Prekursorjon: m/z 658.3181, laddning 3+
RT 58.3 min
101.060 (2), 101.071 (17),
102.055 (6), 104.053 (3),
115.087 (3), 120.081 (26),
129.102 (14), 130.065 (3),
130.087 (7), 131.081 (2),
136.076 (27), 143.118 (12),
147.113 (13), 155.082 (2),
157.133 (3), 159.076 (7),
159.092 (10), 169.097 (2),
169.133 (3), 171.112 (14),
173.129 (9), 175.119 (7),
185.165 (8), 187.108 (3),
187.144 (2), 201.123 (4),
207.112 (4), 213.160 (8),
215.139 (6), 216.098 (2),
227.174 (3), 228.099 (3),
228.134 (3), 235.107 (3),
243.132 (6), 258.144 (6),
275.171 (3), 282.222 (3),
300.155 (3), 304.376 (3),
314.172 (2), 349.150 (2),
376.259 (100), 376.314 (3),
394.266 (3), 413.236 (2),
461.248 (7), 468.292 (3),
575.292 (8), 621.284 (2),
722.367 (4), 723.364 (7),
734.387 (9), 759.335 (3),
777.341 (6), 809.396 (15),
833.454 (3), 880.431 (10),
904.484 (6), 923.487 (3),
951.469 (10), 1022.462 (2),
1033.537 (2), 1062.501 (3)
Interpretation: LGYTGESSVQAASFNWQK
Confidence: 0.99
Competing matches: none in contention
Modified residues: none
Elemental formula: C88H129N23O29
Error: -0.1 ppm
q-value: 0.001
Precursor neutral mass: 1971.932 Da
Annotation: 136.076: Y immonium; 120.081: F immonium; 101.071: Q immonium; 809.396: y6; 171.112: b2; 129.102: y1-H2O; 147.113: y1; 143.118: a2; 880.431: y7; 159.092: W immonium; 951.469: y8; 575.292: y4; 461.248: y3; 130.087: y1-NH3; 258.144: y2-NH3; 777.341: b8-H2O; 102.055: E immonium; 722.367: y5; 1062.501: y9-NH3; 275.171: y2; 621.284: b6; 349.150: SFN internal

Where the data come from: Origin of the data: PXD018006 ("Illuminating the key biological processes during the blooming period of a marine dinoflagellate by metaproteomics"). Sample organism: Prorocentrum donghaiense. Sample details: material: cells (field phytoplankton); setting: coastal sea, dinoflagellate bloom area; extract: tryptic peptides, high-pH reversed-phase fraction. The digestion used trypsin. Spectra were recorded on Q Exactive HF using HCD fragmentation.